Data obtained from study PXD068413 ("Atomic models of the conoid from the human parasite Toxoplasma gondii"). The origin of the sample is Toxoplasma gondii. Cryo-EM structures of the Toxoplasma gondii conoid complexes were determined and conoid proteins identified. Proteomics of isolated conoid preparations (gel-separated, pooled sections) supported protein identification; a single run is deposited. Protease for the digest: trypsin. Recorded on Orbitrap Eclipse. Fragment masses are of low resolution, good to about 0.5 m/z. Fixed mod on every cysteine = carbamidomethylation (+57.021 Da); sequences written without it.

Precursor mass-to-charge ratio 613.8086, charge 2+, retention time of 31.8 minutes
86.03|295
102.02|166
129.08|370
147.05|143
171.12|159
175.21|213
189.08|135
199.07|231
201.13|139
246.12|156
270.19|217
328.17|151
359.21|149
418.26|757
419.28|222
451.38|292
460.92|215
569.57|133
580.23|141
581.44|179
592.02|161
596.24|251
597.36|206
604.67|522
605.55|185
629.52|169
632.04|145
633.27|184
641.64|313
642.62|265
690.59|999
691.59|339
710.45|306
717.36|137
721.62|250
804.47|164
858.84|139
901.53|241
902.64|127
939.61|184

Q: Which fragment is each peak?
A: y4 at 418.26 | p-H2O++ at 604.67 | y1-H2O at 129.08 | b7 at 710.45 | y7 at 721.62 | y4 isotope at 419.28 | b3-H2O at 270.19 | y9 at 939.61 | b2-H2O at 171.12 | b4 at 359.21 | y1 at 147.05 | b2 at 189.08

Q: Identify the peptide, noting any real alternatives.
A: STVAM[+15.9949]GFVPSSK 99%

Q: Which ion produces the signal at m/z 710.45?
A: The peak at m/z 710.45 belongs to b7, i.e. the first 7 residues (STVAMGF), charge 1+.